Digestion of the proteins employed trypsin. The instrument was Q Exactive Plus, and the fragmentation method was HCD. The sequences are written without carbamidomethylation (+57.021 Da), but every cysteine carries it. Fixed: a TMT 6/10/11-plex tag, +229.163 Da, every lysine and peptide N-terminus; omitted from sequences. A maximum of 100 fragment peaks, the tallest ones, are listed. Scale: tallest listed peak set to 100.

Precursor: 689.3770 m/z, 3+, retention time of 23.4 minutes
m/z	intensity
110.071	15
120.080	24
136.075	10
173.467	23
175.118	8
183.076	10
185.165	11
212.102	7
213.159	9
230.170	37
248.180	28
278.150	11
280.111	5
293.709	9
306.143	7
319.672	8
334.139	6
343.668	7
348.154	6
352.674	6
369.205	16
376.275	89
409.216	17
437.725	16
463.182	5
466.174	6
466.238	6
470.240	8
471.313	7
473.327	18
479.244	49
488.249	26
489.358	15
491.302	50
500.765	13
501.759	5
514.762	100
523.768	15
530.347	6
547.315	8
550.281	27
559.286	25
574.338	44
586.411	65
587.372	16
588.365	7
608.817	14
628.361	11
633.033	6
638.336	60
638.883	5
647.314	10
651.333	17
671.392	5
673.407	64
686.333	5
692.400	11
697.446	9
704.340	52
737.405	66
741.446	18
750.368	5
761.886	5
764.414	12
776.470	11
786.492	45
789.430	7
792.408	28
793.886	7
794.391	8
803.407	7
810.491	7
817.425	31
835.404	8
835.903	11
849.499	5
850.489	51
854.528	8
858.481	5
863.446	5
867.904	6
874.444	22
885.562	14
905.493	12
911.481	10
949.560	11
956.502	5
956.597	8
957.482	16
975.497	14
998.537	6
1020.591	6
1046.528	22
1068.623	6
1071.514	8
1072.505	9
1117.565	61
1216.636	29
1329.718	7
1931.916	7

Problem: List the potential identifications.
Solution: DSQSGLGTAAVIVM[Oxidation]DK
Certainty: very high, 99%
Alternatives: n/a

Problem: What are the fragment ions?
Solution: y1 at 376.275, y2 at 491.302, y3 at 638.336, y3++ at 319.672, y4 at 737.405, y4++ at 369.205, y5 at 850.489, y6 at 949.560, y7 at 1020.591, b4 at 647.314, b5 at 704.340, b6 at 817.425, b7 at 874.444, b8 at 975.497, b9 at 1046.528, b10 at 1117.565, b11 at 1216.636, b12 at 1329.718, y3-CH4SO at 574.338, y4-CH4SO at 673.407, y5-CH4SO at 786.492, y6-CH4SO at 885.562, y7-CH4SO at 956.597, b5-H2O at 686.333, b8-H2O at 957.482, a6 at 789.430, intact tag at 230.170

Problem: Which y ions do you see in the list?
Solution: y1, y2, y3, y4, y5, y6 and y7.

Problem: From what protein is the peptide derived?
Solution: NADH dehydrogenase [ubiquinone] flavoprotein 1, mitochondrial (CTHT_0040970, G0SA46, Chaetomium thermophilum), residues 370 to 385.

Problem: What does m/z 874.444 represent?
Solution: The ion observed at m/z 874.444 is b7. It represents the first 7 residues (DSQSGLG), charge 1+.